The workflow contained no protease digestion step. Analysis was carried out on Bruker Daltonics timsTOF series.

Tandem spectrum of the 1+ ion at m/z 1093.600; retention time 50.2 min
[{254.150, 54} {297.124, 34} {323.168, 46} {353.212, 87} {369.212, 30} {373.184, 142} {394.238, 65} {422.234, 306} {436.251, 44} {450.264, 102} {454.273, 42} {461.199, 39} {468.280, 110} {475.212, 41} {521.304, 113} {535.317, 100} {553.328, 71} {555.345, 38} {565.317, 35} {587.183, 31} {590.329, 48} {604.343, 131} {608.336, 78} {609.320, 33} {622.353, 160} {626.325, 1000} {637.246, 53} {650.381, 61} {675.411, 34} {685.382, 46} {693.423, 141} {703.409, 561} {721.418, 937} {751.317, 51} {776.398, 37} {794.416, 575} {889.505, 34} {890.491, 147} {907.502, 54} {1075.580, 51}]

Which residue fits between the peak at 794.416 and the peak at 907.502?
The step is 113.086; leucine or isoleucine (L/I) has residue mass 113.084 and matches it.

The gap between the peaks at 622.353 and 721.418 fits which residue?
Gap of 99.065 observed, consistent with residue mass 99.068 for valine (V).

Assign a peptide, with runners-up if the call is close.
VSLPAPGVPAW - 99%

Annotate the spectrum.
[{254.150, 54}[int(PGV)] {297.124, 34}[n/a] {323.168, 46}[int(PAPG)] {353.212, 87}[n/a] {369.212, 30}[int(SLPA)] {373.184, 142}[y3] {394.238, 65}[n/a] {422.234, 306}[int(PAPGV)] {436.251, 44}[n/a] {450.264, 102}[b5-18] {454.273, 42}[n/a] {461.199, 39}[n/a] {468.280, 110}[b5] {475.212, 41}[n/a] {521.304, 113}[n/a] {535.317, 100}[n/a] {553.328, 71}[n/a] {555.345, 38}[n/a] {565.317, 35}[n/a] {587.183, 31}[n/a] {590.329, 48}[n/a] {604.343, 131}[b7-18] {608.336, 78}[n/a] {609.320, 33}[n/a] {622.353, 160}[b7] {626.325, 1000}[y6] {637.246, 53}[n/a] {650.381, 61}[n/a] {675.411, 34}[n/a] {685.382, 46}[n/a] {693.423, 141}[a8] {703.409, 561}[b8-18] {721.418, 937}[b8] {751.317, 51}[n/a] {776.398, 37}[n/a] {794.416, 575}[y8] {889.505, 34}[b10] {890.491, 147}[n/a] {907.502, 54}[y9] {1075.580, 51}[prec-18]]

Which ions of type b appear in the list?
b5, b7, b8 and b10.